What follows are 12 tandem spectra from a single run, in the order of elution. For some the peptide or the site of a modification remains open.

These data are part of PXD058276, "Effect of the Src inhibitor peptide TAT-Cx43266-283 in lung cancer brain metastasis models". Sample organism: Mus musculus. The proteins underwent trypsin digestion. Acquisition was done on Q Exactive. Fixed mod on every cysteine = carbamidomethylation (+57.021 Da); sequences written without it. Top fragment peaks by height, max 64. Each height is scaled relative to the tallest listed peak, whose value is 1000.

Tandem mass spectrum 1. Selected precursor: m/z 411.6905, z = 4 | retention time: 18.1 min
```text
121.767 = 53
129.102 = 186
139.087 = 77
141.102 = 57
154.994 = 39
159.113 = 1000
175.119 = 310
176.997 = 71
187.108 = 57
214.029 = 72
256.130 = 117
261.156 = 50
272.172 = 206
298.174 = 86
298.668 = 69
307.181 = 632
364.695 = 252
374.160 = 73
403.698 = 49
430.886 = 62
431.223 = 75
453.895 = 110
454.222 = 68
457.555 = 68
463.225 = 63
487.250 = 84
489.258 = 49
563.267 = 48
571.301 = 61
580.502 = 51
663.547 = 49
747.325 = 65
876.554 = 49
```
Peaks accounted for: 175.119 [y1], 272.172 [y2], 307.181 [y5(2+)], 364.695 [y6(2+)], 430.886 [y11(3+)], 187.108 [b2], 298.668 [y5-17(2+)], 256.130 [b3-98], 159.113 [a2], 563.267 [internal-PHRGD], 431.223 [y11(3+) iso1]
Peptide: SVS[Phospho]PHRGDDQGRPR 85%; S[Phospho]VSPHRGDDQGRPR 5%
Chemical formula: C62H103N26O25P | Monoisotopic mass: 1642.7325 Da | From protein: Regulating synaptic membrane exocytosis protein 1 (Rims1, Q99NE5) | Protein's organism: Mus musculus | Observed mass: 1642.733 Da

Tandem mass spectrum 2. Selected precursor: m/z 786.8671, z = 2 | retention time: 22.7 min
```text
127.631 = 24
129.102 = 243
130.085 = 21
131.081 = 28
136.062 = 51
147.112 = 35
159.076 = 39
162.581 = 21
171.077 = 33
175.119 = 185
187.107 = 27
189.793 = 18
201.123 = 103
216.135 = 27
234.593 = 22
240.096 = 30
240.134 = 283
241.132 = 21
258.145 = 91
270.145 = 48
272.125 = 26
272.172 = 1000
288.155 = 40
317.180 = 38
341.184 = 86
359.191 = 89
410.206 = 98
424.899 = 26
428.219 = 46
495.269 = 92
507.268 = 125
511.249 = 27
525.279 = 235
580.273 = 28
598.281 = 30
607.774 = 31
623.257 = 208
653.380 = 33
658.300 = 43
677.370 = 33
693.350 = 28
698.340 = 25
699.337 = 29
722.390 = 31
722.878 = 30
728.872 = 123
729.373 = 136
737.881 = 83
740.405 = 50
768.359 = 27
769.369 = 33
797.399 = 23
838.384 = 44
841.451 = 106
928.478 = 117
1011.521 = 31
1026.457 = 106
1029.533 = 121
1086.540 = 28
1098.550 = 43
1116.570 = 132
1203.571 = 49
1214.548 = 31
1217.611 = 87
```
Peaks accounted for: 175.119 [y1], 272.172 [y2], 623.257 [y5], 838.384 [y7], 1026.457 [y9], 1214.548 [y11], 607.774 [y11(2+)], 658.300 [y12(2+)], 159.076 [b2], 258.145 [b3], 359.191 [b4], 525.279 [y5-98], 653.380 [y6-98], 740.405 [y7-98], 841.451 [y8-98], 928.478 [y9-98], 1217.611 [y12-98], 240.134 [b3-18], 341.184 [b4-18], 428.219 [b5-18], 1029.533 [b11-18], 1116.570 [b12-18], 1203.571 [b13-98], 131.081 [a2], 737.881 [p-98(2+)], 187.107 [internal-SV], 201.123 [internal-VT], 216.135 [internal-SK], 270.145 [internal-SVT-18], 288.155 [internal-SVT], 317.180 [internal-TSK]
Peptide: ASVTSTSTSKPSS[Phospho]PR 95%
Chemical formula: C60H106N19O28P | Monoisotopic mass: 1571.7192 Da | From protein: ubiquitinyl hydrolase 1 (Usp31, E9Q6Y8) | Protein's organism: Mus musculus | Observed mass: 1571.720 Da

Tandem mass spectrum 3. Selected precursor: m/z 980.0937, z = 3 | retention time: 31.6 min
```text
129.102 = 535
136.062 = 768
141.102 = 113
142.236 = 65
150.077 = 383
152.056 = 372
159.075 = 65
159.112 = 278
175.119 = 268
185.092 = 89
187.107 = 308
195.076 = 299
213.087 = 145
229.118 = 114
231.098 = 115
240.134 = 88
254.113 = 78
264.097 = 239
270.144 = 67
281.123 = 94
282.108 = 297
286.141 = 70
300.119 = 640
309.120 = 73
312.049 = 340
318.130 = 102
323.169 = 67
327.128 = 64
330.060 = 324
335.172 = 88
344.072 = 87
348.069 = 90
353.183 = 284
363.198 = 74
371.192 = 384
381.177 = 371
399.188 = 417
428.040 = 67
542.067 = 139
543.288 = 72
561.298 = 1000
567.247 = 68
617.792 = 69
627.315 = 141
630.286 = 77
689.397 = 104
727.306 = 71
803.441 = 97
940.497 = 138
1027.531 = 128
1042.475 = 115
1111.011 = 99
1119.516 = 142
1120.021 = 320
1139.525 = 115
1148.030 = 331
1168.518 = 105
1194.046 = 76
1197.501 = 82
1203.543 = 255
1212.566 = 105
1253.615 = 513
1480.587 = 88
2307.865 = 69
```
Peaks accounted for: 175.119 [y1], 363.198 [y3], 561.298 [y5], 689.397 [y6], 803.441 [y7], 940.497 [y8], 1027.531 [y9], 1253.615 [y11], 627.315 [y11(2+)], 1168.518 [y22(2+)], 231.098 [b2], 318.130 [b3], 543.288 [y5-18], 1042.475 [y20-98(2+)], 1119.516 [y22-98(2+)], 1148.030 [y23-98(2+)], 1212.566 [y24-98(2+)], 213.087 [b2-18], 300.119 [b3-18], 399.188 [b4-18], 286.141 [internal-VEG], 1120.021 [y22-98(2+) iso1]
Peptide: ETSVEGPGGSSELSSNS[Phospho]PESHNKPTTSR 60%; ETSVEGPGGSSELS[Phospho]SNSPESHNKPTTSR 15%; ETSVEGPGGSSELSS[Phospho]NSPESHNKPTTSR 10%; ETSVEGPGGS[Phospho]SELSSNSPESHNKPTTSR 5%
From protein: DNA repair protein complementing XP-C cells homolog (Xpc, P51612) | Protein's organism: Mus musculus | Observed mass: 2937.259 Da

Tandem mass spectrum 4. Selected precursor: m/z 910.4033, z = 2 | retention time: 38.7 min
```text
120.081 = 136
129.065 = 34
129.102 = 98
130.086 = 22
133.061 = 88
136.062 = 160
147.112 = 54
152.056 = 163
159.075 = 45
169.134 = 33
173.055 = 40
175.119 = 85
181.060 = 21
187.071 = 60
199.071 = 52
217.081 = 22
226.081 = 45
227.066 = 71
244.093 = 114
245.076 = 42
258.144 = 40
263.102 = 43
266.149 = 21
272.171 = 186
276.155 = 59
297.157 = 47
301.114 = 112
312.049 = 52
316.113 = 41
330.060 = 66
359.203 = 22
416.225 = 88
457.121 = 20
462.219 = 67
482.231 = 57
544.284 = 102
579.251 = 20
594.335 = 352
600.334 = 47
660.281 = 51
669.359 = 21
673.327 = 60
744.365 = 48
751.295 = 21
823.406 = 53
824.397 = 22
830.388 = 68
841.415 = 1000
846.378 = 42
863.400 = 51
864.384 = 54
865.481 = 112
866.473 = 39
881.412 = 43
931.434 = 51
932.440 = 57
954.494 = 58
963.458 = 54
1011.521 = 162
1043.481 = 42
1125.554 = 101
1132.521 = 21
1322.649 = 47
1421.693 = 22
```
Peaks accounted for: 175.119 [y1], 272.171 [y2], 359.203 [y3], 416.225 [y4], 544.284 [y5], 673.327 [y6], 744.365 [y7], 841.415 [y8], 954.494 [y9], 1011.521 [y10], 1125.554 [y11], 173.055 [b2], 301.114 [b3], 823.406 [y8-18], 824.397 [y8-17], 1322.649 [y13-98], 881.412 [b9-98], 244.093 [internal-DQ]
Peptide: GDQVS[Phospho]QNGLPAEQGSPR 99%
Chemical formula: C70H115N24O31P | Monoisotopic mass: 1818.7898 Da | From protein: Spectrin beta chain, non-erythrocytic 1 (Sptbn1, Q62261) | Protein's organism: Mus musculus | Observed mass: 1818.792 Da

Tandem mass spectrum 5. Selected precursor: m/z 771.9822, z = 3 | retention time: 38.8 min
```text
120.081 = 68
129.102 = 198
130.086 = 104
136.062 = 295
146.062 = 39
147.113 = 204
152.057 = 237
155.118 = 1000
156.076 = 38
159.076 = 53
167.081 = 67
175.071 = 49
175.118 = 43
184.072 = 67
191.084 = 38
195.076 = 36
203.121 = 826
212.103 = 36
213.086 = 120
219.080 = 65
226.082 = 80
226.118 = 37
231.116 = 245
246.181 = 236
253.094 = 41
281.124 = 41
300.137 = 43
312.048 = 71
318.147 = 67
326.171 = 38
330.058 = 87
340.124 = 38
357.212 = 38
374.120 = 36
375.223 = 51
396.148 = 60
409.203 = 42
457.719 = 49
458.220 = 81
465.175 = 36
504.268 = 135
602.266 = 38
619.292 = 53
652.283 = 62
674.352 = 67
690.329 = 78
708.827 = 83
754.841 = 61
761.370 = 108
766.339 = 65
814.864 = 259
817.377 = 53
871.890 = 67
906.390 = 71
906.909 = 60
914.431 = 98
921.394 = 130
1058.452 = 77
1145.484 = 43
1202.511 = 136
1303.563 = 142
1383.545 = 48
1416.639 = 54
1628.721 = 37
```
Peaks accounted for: 147.113 [y1], 246.181 [y2], 375.223 [y3], 504.268 [y4], 619.292 [y5], 690.329 [y6], 761.370 [y7], 921.394 [y8], 1058.452 [y9], 1145.484 [y10], 1202.511 [y11], 1303.563 [y12], 652.283 [y12(2+)], 1416.639 [y13], 708.827 [y13(2+)], 766.339 [y14(2+)], 1628.721 [y15], 814.864 [y15(2+)], 871.890 [y16(2+)], 231.116 [b2], 318.147 [b3], 129.102 [y1-18], 130.086 [y1-17], 357.212 [y3-18], 602.266 [y5-17], 906.390 [y17-98(2+)], 300.137 [b3-18], 203.121 [a2], 159.076 [internal-TG], 175.071 [internal-SS], 191.084 [internal-MS-28], 212.103 [internal-NP], 213.086 [internal-PD], 219.080 [internal-MS], 326.171 [internal-PDL], 374.120 [internal-DEE]
Peptide: VMSSS[Phospho]NPDLTGSHCAADEEVK 80%; VMSS[Phospho]SNPDLTGSHCAADEEVK 10%; VMS[Phospho]SSNPDLTGSHCAADEEVK 5%
From protein: Dedicator of cytokinesis protein 8 (Dock8, Q8C147) | Protein's organism: Mus musculus | Observed mass: 2312.925 Da

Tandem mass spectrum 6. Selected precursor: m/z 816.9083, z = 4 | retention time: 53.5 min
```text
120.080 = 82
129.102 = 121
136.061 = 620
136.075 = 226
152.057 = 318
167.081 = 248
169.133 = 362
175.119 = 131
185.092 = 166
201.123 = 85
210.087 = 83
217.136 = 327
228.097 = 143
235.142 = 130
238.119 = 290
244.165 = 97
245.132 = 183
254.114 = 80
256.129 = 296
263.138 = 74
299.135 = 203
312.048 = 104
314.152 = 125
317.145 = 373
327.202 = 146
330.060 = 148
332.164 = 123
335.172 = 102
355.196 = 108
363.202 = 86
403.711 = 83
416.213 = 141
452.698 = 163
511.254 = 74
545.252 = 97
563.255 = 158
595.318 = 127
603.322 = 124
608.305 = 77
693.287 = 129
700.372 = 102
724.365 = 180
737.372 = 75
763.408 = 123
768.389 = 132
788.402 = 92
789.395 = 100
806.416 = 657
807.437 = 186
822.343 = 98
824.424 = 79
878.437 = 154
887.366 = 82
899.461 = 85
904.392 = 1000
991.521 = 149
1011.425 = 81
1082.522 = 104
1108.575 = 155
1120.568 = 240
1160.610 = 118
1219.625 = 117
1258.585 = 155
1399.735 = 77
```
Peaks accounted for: 244.165 [y2], 693.287 [y6], 904.392 [y8], 452.698 [y8(2+)], 1258.585 [y12], 245.132 [b2], 332.164 [b3], 1108.575 [b10], 603.322 [b11(2+)], 1399.735 [b13], 700.372 [b13(2+)], 129.102 [y1-18], 595.318 [y6-98], 806.416 [y8-98], 887.366 [y8-17], 403.711 [y8-98(2+)], 1160.610 [y12-98], 314.152 [b3-18], 217.136 [a2], 238.119 [internal-PAS-18], 256.129 [internal-PAS], 317.145 [internal-ASAS], 355.196 [internal-PSAV], 363.202 [internal-PPPA], 511.254 [internal-PPASAS]
Peptide: LMSLLTSPHQPPPPPPASASPSAVPNGPQS[Phospho]PK 90%
Chemical formula: C142H227N38O46PS | Monoisotopic mass: 3263.6050 Da | From protein: Formin-binding protein 1 (Fnbp1, Q80TY0) | Protein's organism: Mus musculus | Observed mass: 3263.604 Da

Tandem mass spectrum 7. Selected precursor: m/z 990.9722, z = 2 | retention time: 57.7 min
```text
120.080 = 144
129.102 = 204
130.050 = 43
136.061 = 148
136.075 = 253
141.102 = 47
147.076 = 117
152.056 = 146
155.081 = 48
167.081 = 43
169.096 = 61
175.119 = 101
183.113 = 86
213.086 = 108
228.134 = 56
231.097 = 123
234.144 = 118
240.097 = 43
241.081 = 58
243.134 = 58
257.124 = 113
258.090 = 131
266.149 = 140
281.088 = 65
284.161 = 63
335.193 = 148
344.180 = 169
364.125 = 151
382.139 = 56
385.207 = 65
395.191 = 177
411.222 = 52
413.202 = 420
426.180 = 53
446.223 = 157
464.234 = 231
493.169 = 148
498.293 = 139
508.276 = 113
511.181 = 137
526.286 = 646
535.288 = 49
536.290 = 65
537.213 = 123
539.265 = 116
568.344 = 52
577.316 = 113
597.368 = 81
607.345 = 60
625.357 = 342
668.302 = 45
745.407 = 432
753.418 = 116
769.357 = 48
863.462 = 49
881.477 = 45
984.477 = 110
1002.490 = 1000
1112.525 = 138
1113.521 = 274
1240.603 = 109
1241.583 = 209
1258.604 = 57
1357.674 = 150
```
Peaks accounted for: 234.144 [y2], 335.193 [y3], 464.234 [y4], 577.316 [y5], 745.407 [y7], 1002.490 [y9], 1258.604 [y11], 1357.674 [y12], 281.088 [b2], 382.139 [b3], 511.181 [b4], 129.102 [y1-18], 446.223 [y4-18], 984.477 [y9-18], 1112.525 [y10-18], 1113.521 [y10-17], 1240.603 [y11-18], 1241.583 [y11-17], 183.113 [b2-98], 284.161 [b3-98], 364.125 [b3-18], 413.202 [b4-98], 493.169 [b4-18], 526.286 [b5-98], 625.357 [b6-98], 753.418 [b7-98], 881.477 [b8-98], 141.102 [internal-PA-28], 169.096 [internal-PA], 213.086 [internal-TE-18], 228.134 [internal-VQ], 231.097 [internal-TE], 243.134 [internal-EL], 257.124 [internal-QQ], 258.090 [internal-PC], 344.180 [internal-LTE], 411.222 [internal-PAIE], 426.180 [internal-PCPA], 539.265 [internal-PCPAI], 668.302 [internal-PCPAIE]
Peptide: S[Phospho]LTELVQQPCPAIETSK 98%
Chemical formula: C81H138N21O32PS | Monoisotopic mass: 1979.9275 Da | From protein: Homeobox protein cut-like 1 (Cux1, P53564) | Protein's organism: Mus musculus | Observed mass: 1979.930 Da

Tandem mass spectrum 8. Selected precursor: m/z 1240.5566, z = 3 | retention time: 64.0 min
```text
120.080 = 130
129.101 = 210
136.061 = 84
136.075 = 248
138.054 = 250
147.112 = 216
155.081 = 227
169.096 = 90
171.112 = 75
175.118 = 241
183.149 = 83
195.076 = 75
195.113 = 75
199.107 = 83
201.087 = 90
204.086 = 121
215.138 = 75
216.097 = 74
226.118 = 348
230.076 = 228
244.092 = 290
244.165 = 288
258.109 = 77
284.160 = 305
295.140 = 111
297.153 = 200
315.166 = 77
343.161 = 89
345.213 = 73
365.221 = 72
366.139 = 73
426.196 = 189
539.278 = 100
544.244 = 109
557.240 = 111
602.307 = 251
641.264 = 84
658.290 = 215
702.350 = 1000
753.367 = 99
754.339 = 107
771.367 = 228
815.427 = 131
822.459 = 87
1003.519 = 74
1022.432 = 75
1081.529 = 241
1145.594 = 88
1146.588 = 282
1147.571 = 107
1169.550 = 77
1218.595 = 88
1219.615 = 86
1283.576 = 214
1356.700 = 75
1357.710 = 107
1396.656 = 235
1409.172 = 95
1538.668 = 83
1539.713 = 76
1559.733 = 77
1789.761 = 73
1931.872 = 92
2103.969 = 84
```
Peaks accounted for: 147.112 [y1], 244.165 [y2], 345.213 [y3], 602.307 [y6], 815.427 [y8], 1081.529 [y10], 1283.576 [y12], 1396.656 [y13], 1559.733 [y14], 1931.872 [y18], 2103.969 [y20], 1169.550 [y22(2+)], 1539.713 [y29(2+)], 215.138 [b2], 129.101 [y1-18], 284.160 [b3-98], 544.244 [b5-98], 658.290 [b6-98], 771.367 [b7-98], 258.109 [internal-GAE], 297.153 [internal-SLN-18], 315.166 [internal-SLN], 343.161 [internal-ENV], 136.075 [imm(Y)]
Peptide: TLS[Phospho]MENIQSLNAAYATSGPMYLSDHENVGAETPK 95%
Chemical formula: C155H244N41O59PS2 | Monoisotopic mass: 3718.6532 Da | From protein: ELKS/Rab6-interacting/CAST family member 1 (Erc1, Q99MI1) | Protein's organism: Mus musculus | Observed mass: 3718.648 Da

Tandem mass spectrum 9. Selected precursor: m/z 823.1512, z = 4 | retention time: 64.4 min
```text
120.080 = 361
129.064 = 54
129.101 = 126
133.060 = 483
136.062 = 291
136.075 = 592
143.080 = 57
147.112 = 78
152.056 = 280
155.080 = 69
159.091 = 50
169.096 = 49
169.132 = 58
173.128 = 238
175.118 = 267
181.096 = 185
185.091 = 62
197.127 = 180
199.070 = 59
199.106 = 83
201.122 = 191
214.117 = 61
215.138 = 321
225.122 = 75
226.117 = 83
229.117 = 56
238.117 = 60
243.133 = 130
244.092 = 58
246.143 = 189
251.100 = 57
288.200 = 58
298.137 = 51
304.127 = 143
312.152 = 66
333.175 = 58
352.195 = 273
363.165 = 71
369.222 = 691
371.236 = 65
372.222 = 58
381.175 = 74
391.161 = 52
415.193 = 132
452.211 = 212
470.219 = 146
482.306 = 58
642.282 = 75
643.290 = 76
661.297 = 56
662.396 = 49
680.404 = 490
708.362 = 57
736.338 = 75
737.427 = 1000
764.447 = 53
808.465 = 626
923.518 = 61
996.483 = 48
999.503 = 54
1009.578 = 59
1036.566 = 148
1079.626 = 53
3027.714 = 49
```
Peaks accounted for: 175.118 [y1], 369.222 [y3], 482.306 [y4], 680.404 [y6], 737.427 [y7], 808.465 [y8], 243.133 [b2], 352.195 [y3-17], 662.396 [y6-18], 225.122 [b2-18], 312.152 [b3-18], 470.219 [b5-18], 215.138 [a2], 129.064 [internal-AG], 155.080 [internal-GP], 173.128 [internal-LS-28], 181.096 [internal-TP-18], 199.106 [internal-TP], 201.122 [internal-LS], 226.117 [internal-AGP], 251.100 [internal-SY], 120.080 [imm(F)], 136.075 [imm(Y)]
Peptide: ELSSAVS[Phospho]PPNLHSDTPTFSYASLAGPTIPPR 50%; ELSSAVSPPNLHSDT[Phospho]PTFSYASLAGPTIPPR 10%; ELSS[Phospho]AVSPPNLHSDTPTFSYASLAGPTIPPR 5%; ELSSAVSPPNLHS[Phospho]DTPTFSYASLAGPTIPPR 5%; other 30%
Observed mass: 3288.576 Da

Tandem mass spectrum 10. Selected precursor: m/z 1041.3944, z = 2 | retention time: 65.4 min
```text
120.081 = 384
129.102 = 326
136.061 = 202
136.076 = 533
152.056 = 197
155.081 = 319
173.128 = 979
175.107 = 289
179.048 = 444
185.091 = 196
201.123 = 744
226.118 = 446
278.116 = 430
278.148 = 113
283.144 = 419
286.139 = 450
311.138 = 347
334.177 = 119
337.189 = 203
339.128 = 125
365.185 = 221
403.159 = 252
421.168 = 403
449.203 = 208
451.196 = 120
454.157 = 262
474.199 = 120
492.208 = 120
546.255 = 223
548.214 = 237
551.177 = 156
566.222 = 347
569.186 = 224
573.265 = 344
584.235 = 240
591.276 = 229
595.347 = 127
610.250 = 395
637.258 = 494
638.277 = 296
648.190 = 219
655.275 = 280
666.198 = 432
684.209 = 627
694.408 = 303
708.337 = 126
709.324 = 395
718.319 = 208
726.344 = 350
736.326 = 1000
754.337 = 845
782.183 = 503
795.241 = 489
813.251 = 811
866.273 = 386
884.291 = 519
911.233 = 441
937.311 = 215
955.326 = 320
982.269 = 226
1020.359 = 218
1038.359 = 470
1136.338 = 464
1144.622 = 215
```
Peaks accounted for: 175.107 [y2], 311.138 [b2], 584.235 [b5], 655.275 [b6], 754.337 [b7], 451.196 [b4-18], 566.222 [b5-18], 637.258 [b6-18], 736.326 [b7-18], 283.144 [a2], 726.344 [a7], 286.139 [internal-DAV], 421.168 [internal-FGTD], 120.081 [imm(F)], 136.076 [imm(Y)]
Peptide: YFGTDAVPDGS[Phospho]DDDEAATVG 70%; YFGTDAVPDGSDDDEAAT[Phospho]VG 20%
From protein: Uridine-cytidine kinase-like 1 (Uckl1, Q91YL3) | Protein's organism: Mus musculus | Observed mass: 2080.774 Da

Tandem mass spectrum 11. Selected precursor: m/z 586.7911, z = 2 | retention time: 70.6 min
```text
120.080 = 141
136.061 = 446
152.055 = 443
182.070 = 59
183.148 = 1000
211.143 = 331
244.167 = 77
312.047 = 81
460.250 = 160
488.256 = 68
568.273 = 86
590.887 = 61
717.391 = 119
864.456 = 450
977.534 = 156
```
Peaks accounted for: 244.167 [y2], 211.143 [b2], 460.250 [y4-98], 717.391 [y7-98], 864.456 [y8-98], 977.534 [y9-98], 183.148 [a2], 120.080 [imm(F)]
Peptide: PLFGSIFS[Phospho]PK 90%; PLFGS[Phospho]IFSPK 5%
Chemical formula: C54H82N11O16P | Monoisotopic mass: 1171.5679 Da | From protein: Protein chibby homolog 1 (Cby1, Q9D1C2) | Protein's organism: Mus musculus | Observed mass: 1171.568 Da

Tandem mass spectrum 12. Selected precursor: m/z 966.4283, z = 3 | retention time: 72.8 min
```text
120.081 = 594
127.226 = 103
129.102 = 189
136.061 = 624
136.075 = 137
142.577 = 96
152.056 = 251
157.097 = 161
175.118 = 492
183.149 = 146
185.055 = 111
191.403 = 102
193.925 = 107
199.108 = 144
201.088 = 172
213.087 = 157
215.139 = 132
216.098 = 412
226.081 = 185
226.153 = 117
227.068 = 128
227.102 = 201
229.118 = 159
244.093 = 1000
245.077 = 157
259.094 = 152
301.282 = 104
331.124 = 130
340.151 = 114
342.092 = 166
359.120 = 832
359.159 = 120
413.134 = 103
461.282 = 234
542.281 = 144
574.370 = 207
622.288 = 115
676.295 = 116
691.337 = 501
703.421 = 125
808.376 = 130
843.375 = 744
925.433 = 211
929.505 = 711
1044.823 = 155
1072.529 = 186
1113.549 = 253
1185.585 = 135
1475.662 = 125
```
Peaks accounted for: 175.118 [y1], 461.282 [y4], 574.370 [y5], 929.505 [y8], 244.093 [b2], 359.120 [b3], 1113.549 [y10-98], 226.081 [b2-18], 227.068 [b2-17], 342.092 [b3-17], 216.098 [a2], 331.124 [a3], 199.108 [internal-PE-28], 201.088 [internal-AE], 227.102 [internal-PE], 229.118 [internal-DL], 245.077 [internal-ED], 259.094 [internal-EE]
Peptide: NEDLAELLNGMDEELDS[Phospho]PEELGTKR 90%
Chemical formula: C116H190N31O51PS | Monoisotopic mass: 2896.2685 Da | From protein: Ankyrin-3 (Ank3, G5E8K5) | Protein's organism: Mus musculus | Observed mass: 2896.263 Da